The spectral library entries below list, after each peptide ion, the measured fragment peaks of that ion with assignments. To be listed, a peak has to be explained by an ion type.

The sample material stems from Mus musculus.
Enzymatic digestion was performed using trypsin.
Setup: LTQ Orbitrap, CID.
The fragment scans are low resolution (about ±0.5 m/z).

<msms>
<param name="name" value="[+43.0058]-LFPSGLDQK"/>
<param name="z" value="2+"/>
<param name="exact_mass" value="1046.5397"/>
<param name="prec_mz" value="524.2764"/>
<peak_mz>892.3 891.4 744.3 647.3 515.2 446.2 372.7 304.1 157.0</peak_mz>
<h>23 147 999 24 60 278 142 188 34</h>
<ion>"y8 isotope" "y8" "y7" "y6" "p-H2O++" "y8++" "y7++" "b2" "b1"</ion>
</msms>
Assignment confidence: 0.85